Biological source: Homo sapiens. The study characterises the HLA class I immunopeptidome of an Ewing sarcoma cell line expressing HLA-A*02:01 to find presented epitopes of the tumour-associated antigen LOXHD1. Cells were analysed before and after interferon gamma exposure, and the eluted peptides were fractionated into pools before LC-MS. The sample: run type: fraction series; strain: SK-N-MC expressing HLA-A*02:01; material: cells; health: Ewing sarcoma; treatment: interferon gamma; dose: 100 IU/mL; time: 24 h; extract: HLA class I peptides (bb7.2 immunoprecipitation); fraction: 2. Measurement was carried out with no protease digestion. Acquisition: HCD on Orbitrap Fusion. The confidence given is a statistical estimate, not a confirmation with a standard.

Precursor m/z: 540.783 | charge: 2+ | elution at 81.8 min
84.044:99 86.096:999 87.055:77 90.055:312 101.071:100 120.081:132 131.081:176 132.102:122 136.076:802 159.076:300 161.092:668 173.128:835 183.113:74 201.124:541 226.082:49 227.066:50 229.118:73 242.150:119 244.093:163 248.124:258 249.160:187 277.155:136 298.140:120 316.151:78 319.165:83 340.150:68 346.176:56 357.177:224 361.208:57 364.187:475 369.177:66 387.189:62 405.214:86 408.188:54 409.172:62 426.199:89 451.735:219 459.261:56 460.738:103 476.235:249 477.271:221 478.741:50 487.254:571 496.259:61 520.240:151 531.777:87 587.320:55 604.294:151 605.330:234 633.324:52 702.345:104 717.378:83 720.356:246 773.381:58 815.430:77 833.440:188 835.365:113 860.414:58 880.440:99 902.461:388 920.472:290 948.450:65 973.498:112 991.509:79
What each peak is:
mz,ion
86.10,immonium L/I
173.13,a2
136.08,immonium Y
161.09,y2
201.12,b2
364.19,b3
902.46,b8-H2O
90.06,y1
159.08,SA internal
920.47,b8
248.12,y3
476.24,y5
720.36,b6
605.33,b5
357.18,LQD internal
477.27,b4
833.44,b7
249.16,LY-CO internal
131.08,SA-CO internal
244.09,QD internal
604.29,y6
520.24,YLQD internal
277.16,LY internal
298.14,DLS-H2O internal
242.15,LQ internal
973.50,b9-H2O
702.35,b6-H2O
101.07,immonium Q
84.04,immonium Q-NH3
880.44,y8
531.78,precursor-H2O++
405.21,YLQ internal
717.38,y7
991.51,b9
316.15,DLS internal
815.43,b7-H2O
183.11,b2-H2O
229.12,DL internal
387.19,DLSA internal
361.21,y4
346.18,b3-H2O
459.26,b4-H2O
587.32,b5-H2O
Sequence: SLYLQDLSAA, probability 99%
Chemical formula: C48H77N11O17
Calculated monoisotopic mass: 1079.5499 Da
Bond coverage: 8 of 9
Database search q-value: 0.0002
Precursor neutral mass: 1079.551 Da
Stretches of unproven order: S1-L2